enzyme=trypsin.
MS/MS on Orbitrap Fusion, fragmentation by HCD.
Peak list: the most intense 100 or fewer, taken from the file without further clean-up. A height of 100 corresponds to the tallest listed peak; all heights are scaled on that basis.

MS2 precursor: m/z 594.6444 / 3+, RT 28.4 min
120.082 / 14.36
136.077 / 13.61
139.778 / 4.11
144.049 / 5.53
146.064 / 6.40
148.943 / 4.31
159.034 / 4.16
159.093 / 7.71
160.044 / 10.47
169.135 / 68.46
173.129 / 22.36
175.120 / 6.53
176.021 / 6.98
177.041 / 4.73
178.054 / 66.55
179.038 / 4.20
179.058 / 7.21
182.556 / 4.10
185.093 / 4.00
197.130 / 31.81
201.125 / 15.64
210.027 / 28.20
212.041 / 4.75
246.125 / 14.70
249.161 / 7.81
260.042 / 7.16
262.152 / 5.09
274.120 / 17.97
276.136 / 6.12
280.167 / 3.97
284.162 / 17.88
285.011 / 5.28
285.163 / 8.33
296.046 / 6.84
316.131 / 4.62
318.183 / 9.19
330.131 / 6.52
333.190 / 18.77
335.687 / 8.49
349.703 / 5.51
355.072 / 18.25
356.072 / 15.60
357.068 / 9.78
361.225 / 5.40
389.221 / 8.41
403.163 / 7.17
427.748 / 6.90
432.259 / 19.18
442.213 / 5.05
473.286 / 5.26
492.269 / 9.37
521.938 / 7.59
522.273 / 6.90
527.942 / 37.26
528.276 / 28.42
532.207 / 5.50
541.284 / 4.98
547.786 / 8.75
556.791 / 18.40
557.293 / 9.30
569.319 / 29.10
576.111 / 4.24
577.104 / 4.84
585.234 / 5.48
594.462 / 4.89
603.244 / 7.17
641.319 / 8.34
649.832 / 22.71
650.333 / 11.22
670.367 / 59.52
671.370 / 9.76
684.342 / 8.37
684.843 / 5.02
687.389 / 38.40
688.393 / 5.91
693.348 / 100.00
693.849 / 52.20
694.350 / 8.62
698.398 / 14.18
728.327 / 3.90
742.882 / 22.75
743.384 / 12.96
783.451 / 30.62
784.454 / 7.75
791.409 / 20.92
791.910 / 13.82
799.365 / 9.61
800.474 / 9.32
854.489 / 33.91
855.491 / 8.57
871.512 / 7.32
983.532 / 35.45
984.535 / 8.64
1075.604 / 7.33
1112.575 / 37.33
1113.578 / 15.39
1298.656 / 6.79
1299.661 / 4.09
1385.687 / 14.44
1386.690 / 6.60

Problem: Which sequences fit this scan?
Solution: LSPVSWEEAITHVASR
ID confidence: almost certain

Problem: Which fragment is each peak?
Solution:
159.09: W immonium
169.14: internal-PV-CO
173.13: a_2
175.12: y_1
185.09: internal-SP
197.13: internal-PV
201.13: b_2
246.13: internal-SW-CO
262.15: y_2
274.12: internal-SW
280.17: b_3-H2O
284.16: internal-SPV
285.16: internal-SPV 13C
316.13: internal-WE
330.13: internal-EEA
333.19: y_3
335.69: y_6++
403.16: internal-SWE
427.75: y_8++
432.26: y_4
492.27: y_9++
527.94: y_14+++
528.28: y_14+++ 13C
532.21: internal-SWEE
547.79: y_10-H2O++
556.79: y_10++
557.29: y_10++ 13C
569.32: y_5
641.32: y_11-NH3++
649.83: y_11++
650.33: y_11++ 13C
684.34: y_12-H2O++
684.84: y_12-H2O++ 13C
693.35: y_12++
693.85: y_12++ 13C
694.35: y_12++ 13C2
728.33: internal-PVSWEE
742.88: y_13++
743.38: y_13++ 13C
783.45: y_7
784.45: y_7 13C
791.41: y_14++
791.91: y_14++ 13C
854.49: y_8
855.49: y_8 13C
983.53: y_9
984.54: y_9 13C
1112.58: b_10
1113.58: b_10 13C
1298.66: y_11
1299.66: y_11 13C
1385.69: y_12
1386.69: y_12 13C